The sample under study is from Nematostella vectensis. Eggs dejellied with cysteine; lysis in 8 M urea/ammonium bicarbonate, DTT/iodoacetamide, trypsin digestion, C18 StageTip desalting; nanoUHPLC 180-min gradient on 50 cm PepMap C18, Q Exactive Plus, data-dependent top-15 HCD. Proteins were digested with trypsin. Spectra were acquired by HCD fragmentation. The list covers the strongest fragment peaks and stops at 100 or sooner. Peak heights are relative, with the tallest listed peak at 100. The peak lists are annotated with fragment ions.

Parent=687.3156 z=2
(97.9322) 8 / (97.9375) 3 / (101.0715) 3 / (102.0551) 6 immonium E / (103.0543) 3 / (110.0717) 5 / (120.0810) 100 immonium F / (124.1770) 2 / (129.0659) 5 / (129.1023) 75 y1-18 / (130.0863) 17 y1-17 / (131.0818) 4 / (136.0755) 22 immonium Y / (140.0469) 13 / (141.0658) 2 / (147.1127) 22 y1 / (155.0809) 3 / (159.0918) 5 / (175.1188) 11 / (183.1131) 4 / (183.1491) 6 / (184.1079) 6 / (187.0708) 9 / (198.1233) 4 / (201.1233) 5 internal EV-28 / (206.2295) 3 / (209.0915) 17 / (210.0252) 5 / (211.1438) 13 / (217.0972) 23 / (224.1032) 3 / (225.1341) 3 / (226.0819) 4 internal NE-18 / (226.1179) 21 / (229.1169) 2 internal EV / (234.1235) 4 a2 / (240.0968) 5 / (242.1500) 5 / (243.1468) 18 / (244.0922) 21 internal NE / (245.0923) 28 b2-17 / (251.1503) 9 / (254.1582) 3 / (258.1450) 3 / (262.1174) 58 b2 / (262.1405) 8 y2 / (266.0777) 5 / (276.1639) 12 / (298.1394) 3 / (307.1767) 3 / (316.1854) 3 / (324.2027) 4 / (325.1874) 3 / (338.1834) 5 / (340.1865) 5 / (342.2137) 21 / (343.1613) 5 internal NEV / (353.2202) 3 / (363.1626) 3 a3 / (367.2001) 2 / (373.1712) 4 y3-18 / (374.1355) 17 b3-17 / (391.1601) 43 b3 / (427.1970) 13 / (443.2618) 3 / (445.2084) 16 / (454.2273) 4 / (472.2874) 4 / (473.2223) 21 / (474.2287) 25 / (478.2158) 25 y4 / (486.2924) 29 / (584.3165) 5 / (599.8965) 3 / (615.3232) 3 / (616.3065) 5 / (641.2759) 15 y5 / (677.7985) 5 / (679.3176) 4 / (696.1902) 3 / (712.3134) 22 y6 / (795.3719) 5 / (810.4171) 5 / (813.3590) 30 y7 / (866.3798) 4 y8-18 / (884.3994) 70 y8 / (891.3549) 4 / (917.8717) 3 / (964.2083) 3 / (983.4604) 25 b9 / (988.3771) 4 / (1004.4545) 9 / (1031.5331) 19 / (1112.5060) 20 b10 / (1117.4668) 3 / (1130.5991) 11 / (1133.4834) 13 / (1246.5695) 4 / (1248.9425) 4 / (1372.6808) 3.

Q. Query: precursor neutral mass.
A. Evaluating 2 × (m/z − 1.00728) gives 1372.617 Da.

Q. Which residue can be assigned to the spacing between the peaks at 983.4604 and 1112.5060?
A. The spacing comes out at 129.0456. That corresponds to glutamate (E), residue mass 129.0426.

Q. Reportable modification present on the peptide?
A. None to report.

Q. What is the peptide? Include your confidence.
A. FNEVATAYSEDK, high

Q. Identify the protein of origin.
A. Peptidyl-prolyl cis-trans isomerase (NEMVEDRAFT_v1g119994, A7SIW4), residues 41 to 52.

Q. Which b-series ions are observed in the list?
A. b2, b3, b9 and b10.

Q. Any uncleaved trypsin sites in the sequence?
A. Missed sites: 0.

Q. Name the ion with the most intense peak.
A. The identity of the m/z 120.0810 peak is immonium F: the immonium ion of phenylalanine.